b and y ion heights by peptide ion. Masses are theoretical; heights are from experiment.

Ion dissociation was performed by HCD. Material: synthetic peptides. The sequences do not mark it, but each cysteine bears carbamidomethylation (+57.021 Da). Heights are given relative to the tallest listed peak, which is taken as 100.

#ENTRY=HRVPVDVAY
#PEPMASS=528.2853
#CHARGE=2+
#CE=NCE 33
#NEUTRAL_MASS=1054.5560
• (182.081 41) y1+
• (245.648 2) b4++
• (253.118 17) y2+
• (294.167 6) b2+
• (295.182 4) b5++
• (352.187 1) y3+
• (352.696 100) b6++
• (393.236 5) b3+
• (402.230 34) b7++
• (437.748 12) b8++
• (589.357 5) b5+
• (704.384 89) b6+
• (803.452 27) b7+
• (874.489 15) b8+
• (918.504 2) y8+
$$$$

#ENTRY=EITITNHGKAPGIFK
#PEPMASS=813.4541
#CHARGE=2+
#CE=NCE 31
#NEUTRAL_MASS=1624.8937
• (147.113 9) y1+
• (243.134 13) b2+
• (294.181 100) y2+
• (344.182 39) b3+
• (561.340 97) y5+
• (585.325 32) y11++
• (610.325 9) b12++
• (632.377 30) y6+
• (692.391 66) y13++
• (740.401 14) b14++
• (809.415 9) b7+
• (817.493 46) y8+
• (954.552 41) y9+
• (994.532 15) b9+
• (1065.569 29) b10+
• (1068.595 11) y10+
• (1169.643 40) y11+
• (1282.727 13) y12+
• (1332.727 14) b13+
• (1383.774 10) y13+
$$$$

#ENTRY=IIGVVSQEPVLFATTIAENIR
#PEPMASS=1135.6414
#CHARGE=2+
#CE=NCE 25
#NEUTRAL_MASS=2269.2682
• (175.119 4) y1+
• (284.197 8) b3+
• (383.265 15) b4+
• (402.246 6) y3+
• (482.334 14) b5+
• (531.289 3) y4+
• (602.326 16) y5+
• (697.424 5) b7+
• (715.410 8) y6+
• (816.457 5) y7+
• (826.467 35) b8+
• (894.978 4) y16++
• (917.505 8) y8+
• (944.512 4) y17++
• (988.542 18) y9+
• (1022.557 6) y19++
• (1022.588 6) b10+
• (1135.611 100) y10+
• (1248.695 10) y11+
• (1444.816 73) y13+
• (1573.858 16) y14+
• (1701.917 6) y15+
• (1888.017 5) y17+
$$$$

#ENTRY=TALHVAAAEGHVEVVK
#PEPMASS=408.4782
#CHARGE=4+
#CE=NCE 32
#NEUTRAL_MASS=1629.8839
• (147.113 98) y1+
• (173.092 38) b2+
• (212.121 6) b4++
• (246.181 42) y2+
• (261.655 4) b5++
• (286.176 1) b3+
• (297.174 2) b6++
• (332.692 1) b7++
• (345.250 17) y3+
• (353.517 1) b11+++
• (355.713 24) y6++
• (384.224 42) y7++
• (429.554 1) b13+++
• (448.745 18) y8++
• (449.246 100) y13+++
• (474.292 31) y4+
• (484.264 42) y9++
• (486.940 15) y14+++
• (510.619 13) y15+++
• (519.783 42) y10++
• (529.773 13) b11++
• (555.301 50) y11++
• (573.361 44) y5+
• (579.307 11) b12++
• (604.835 22) y12++
• (643.828 10) b13++
• (664.378 7) b7+
• (673.365 9) y13++
• (710.420 12) y6+
• (767.441 33) y7+
• (896.484 17) y8+
• (921.479 2) b10+
• (967.521 14) y9+
• (1038.558 10) y10+
• (1109.595 8) y11+
• (1208.663 1) y12+
$$$$

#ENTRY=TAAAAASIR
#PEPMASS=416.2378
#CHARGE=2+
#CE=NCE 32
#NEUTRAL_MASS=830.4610
• (173.092 72) b2+
• (175.119 29) y1+
• (244.129 26) b3+
• (288.203 3) y2+
• (294.677 1) y6++
• (315.166 4) b4+
• (375.235 11) y3+
• (446.272 35) y4+
• (517.309 62) y5+
• (588.346 60) y6+
• (659.383 100) y7+
• (730.421 9) y8+
$$$$

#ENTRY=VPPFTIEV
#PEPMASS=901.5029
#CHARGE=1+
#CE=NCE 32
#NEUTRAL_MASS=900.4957
• (197.128 27) b2+
• (294.181 8) b3+
• (441.250 13) b4+
• (542.297 12) b5+
• (655.381 21) b6+
• (705.382 14) y6+
• (784.424 23) b7+
• (802.435 100) y7+
$$$$

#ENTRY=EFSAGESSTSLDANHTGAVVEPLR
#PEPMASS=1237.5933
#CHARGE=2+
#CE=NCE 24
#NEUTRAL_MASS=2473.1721
• (175.119 17) y1+
• (385.256 100) y3+
• (514.298 51) y4+
• (613.367 31) y5+
• (621.251 10) b6+
• (712.435 27) y6+
• (783.472 15) y7+
• (840.494 29) y8+
• (883.955 7) y17++
• (927.471 34) y18++
• (941.541 39) y9+
• (1020.503 30) y20++
• (1056.022 29) y21++
• (1078.600 27) y10+
• (1096.479 8) b11+
• (1099.538 34) y22++
• (1192.643 23) y11+
• (1211.506 31) b12+
• (1263.680 59) y12+
• (1282.543 7) b13+
• (1378.707 41) y13+
• (1396.586 7) b14+
• (1491.791 14) y14+
• (1533.645 22) b15+
• (1578.823 24) y15+
• (1634.693 18) b16+
• (1679.871 10) y16+
• (1762.751 10) b18+
• (1853.935 13) y18+
• (1861.820 7) b19+
• (1960.888 7) b20+
$$$$

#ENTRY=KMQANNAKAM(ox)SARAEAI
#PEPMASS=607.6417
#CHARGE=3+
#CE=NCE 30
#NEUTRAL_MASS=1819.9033
• (132.102 13) y1+
• (203.139 12) y2+
• (260.143 16) b2+
• (459.238 6) b4+
• (479.250 19) b9++
• (532.282 10) y10++
• (567.800 7) y11++
• (630.357 9) y6+
• (681.843 20) y13++
• (687.324 14) b6+
• (709.853 7) b13++
• (717.362 77) y14++
• (717.389 77) y7+
• (758.361 28) b7+
• (781.391 75) y15++
• (809.893 12) b15++
• (845.412 16) b16++
• (846.911 100) y16++
• (864.424 23) y8+
• (935.461 45) y9+
• (1063.556 7) y10+
$$$$

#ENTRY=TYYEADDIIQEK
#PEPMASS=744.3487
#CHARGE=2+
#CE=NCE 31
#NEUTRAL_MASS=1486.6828
• (147.113 49) y1+
• (265.118 100) b2+
• (276.155 11) y2+
• (404.214 30) y3+
• (428.182 9) b3+
• (517.298 28) y4+
• (630.382 8) y5+
• (745.409 26) y6+
• (860.436 28) y7+
• (931.473 59) y8+
• (1060.516 43) y9+
• (1223.579 47) y10+
$$$$

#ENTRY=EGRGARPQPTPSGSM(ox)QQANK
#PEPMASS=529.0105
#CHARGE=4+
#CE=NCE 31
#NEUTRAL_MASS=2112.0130
• (147.113 13) y1+
• (261.156 19) y2+
• (294.659 2) y5++
• (332.193 26) y3+
• (350.853 17) b10+++
• (368.176 14) y6++
• (411.692 8) y7++
• (412.214 3) b12+++
• (426.725 13) b8++
• (440.203 3) y8++
• (460.251 22) y4+
• (509.244 20) b15+++
• (525.776 73) b10++
• (551.930 9) b16+++
• (588.310 35) y5+
• (594.616 4) b17+++
• (617.818 38) b12++
• (646.329 100) b13++
• (689.845 73) b14++
• (735.345 17) y6+
• (763.362 32) b15++
• (822.377 3) y7+
• (827.392 12) b16++
• (879.399 4) y8+
$$$$

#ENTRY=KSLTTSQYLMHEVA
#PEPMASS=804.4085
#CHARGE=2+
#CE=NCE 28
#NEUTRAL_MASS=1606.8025
• (189.123 1) y2+
• (216.134 3) b2+
• (318.166 1) y3+
• (329.218 3) b3+
• (430.266 3) b4+
• (455.225 18) y4+
• (511.779 2) b9++
• (531.314 3) b5+
• (586.265 7) y5+
• (618.346 1) b6+
• (645.829 31) b11++
• (696.845 6) y12++
• (699.349 3) y6+
• (710.350 100) b12++
• (746.404 7) b7+
• (759.885 46) b13++
• (862.413 4) y7+
• (909.468 5) b8+
• (1022.552 11) b9+
• (1077.503 6) y9+
• (1153.592 21) b10+
• (1178.551 5) y10+
• (1279.599 5) y11+
• (1290.651 2) b11+
• (1392.683 2) y12+
• (1479.715 4) y13+
$$$$

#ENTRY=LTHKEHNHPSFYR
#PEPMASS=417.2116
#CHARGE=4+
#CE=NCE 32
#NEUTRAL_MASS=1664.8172
• (175.119 23) y1+
• (215.139 6) b2+
• (335.171 54) y5++
• (338.182 10) y2+
• (352.198 3) b3+
• (396.184 2) y9+++
• (403.701 3) y6++
• (460.722 2) y7++
• (484.569 27) y11+++
• (485.251 55) y3+
• (499.252 3) b8++
• (518.252 17) y12+++
• (529.252 14) y8++
• (572.283 78) y4+
• (593.773 8) y9++
• (657.821 33) y10++
• (669.336 100) y5+
• (806.394 12) y6+
• (860.437 3) b7+
• (920.437 7) y7+
$$$$

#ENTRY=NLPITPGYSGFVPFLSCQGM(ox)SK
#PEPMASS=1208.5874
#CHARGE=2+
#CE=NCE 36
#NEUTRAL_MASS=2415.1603
• (228.134 32) b2+
• (234.145 5) y2+
• (325.187 73) b3+
• (438.202 17) y4+
• (438.271 4) b4+
• (539.319 6) b5+
• (566.260 13) y5+
• (726.291 22) y6+
• (813.323 37) y7+
• (862.395 28) y15++
• (926.407 17) y8+
• (1073.475 4) y9+
• (1170.528 100) y10+
• (1269.597 13) y11+
• (1560.719 3) y14+
• (1877.856 4) y17+
$$$$